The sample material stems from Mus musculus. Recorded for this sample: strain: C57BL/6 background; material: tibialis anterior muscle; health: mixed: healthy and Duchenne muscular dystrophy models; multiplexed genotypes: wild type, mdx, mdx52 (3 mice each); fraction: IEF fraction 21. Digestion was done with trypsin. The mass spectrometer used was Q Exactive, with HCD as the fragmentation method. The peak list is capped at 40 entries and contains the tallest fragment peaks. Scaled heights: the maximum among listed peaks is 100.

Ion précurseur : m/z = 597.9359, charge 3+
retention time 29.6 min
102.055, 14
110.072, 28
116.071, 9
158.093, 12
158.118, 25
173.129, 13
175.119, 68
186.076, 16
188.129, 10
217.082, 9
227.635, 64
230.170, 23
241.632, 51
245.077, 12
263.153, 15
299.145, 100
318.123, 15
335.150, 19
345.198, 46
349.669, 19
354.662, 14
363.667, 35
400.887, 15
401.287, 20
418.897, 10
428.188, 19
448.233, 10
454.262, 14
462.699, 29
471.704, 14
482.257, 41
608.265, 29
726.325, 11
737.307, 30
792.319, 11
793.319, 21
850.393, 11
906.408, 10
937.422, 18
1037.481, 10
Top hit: [+229.1629]-DHDEESLEC[+57.0215]LC[+57.0215]R
P(correct): 99%
Mods: a TMT 6/10/11-plex tag on the N-terminus, carbamidomethylation on C9 and carbamidomethylation on C11; Theoretical neutral mass: 1790.7766 Da; Share of listed intensity explained: 73%; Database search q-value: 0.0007; Protein: MIF4G domain-containing protein (Eif4g1, Q3UZD9); Residues: 924-935; Protein's organism: Mus musculus; Measured neutral mass: 1790.786 Da; Residues the ladder does not order: none
Labelled peaks: 102.055 (E immonium); 110.072 (H immonium); 158.093 (y1-NH3); 175.119 (y1); 217.082 (int. ES); 230.170 (tag ion); 241.632 (b2++); 245.077 (int. DE); 299.145 (b3++); 318.123 (y2-NH3); 335.150 (y2); 345.198 (b1); 354.662 (b4-H2O++); 363.667 (b4++); 428.188 (b5++); 448.233 (y3); 454.262 (a2); 462.699 (b6-H2O++); 471.704 (b6++); 482.257 (b2); 608.265 (y4); 726.325 (b4); 737.307 (y5); 850.393 (y6); 937.422 (y7); 1037.481 (b7-H2O)